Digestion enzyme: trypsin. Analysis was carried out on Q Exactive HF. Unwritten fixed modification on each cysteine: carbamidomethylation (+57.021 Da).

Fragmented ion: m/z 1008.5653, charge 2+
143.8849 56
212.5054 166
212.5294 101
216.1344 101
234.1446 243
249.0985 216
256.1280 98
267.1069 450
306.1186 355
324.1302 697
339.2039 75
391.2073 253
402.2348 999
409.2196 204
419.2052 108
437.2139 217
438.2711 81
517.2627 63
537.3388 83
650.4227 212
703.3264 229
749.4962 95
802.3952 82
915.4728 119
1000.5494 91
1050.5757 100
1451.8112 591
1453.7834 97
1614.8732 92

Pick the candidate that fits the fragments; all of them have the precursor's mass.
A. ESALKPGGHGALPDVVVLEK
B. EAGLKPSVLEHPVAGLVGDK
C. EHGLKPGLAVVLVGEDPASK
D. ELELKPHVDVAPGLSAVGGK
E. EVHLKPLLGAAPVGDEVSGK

C
Number of matched b and y ions: 0 for A, 0 for B, 11 for C, 0 for D and 0 for E.

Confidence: 99%
Annotation: y2 +SK = 234.14, y4 +PA = 402.23, y5 +D = 517.26, y7 +GE = 703.33, y8 +V = 802.40, y9 +L = 915.47, y15 = 1451.81, b2 +EH = 267.11, b3 +G = 324.13, b4 +L = 437.21, b16 = 1614.87, y2-H2O = 216.13, b2-H2O = 249.10, b3-H2O = 306.12, b4-H2O = 419.21, a4 = 409.22, internal-PAS = 256.13, internal-PGLA = 339.20, internal-PGLAV = 438.27, internal-PGLAVV = 537.34